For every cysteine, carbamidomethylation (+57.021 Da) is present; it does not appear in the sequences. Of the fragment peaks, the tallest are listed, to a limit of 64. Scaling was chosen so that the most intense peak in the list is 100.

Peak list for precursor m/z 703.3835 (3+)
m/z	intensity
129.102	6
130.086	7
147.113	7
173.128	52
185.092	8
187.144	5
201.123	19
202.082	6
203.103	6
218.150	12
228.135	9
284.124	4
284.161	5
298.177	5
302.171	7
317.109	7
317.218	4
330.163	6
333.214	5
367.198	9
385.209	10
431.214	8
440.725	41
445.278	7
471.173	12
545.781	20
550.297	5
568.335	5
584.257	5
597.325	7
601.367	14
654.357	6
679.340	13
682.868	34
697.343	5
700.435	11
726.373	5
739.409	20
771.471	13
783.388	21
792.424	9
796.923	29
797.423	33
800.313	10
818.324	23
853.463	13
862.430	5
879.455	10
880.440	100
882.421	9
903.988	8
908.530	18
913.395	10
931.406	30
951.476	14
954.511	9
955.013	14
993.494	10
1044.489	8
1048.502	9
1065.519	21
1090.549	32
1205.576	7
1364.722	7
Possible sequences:
* SITTLDLGGN[Deamidated]NIHAVGVGAVAK (80%)
* SITTLDLGGNN[Deamidated]IHAVGVGAVAK (15%)
From protein: Protein NLRC3 (KIW84_023345, A0A9D4YDX6) | Protein positions: 428-449
Fragment assignments under the best match:
  147.113 y1
  218.150 y2
  317.218 y3
  445.278 y5
  601.367 y7
  700.435 y8
  771.471 y9
  908.530 y10
  568.335 y12(2+)
  654.357 y14(2+)
  1364.722 y15
  682.868 y15(2+)
  739.409 y16(2+)
  796.923 y17(2+)
  853.463 y18(2+)
  903.988 y19(2+)
  954.511 y20(2+)
  201.123 b2
  302.171 b3
  129.102 y1-H2O
  130.086 y1-NH3
  284.161 b3-H2O
  385.209 b4-H2O
  173.128 a2
  228.135 internal LGG
  431.214 internal TTLD
  797.423 y17(2+) iso1
  955.013 y20(2+) iso1

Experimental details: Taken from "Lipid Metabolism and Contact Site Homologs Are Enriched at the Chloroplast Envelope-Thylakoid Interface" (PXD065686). The sample derives from Lathyrus oleraceus. Sample conditions: material: chloroplast membrane fraction; extract: sucrose gradient membrane fraction, in-gel tryptic digest. Digestion protease: trypsin. The instrument in this experiment was Orbitrap Eclipse.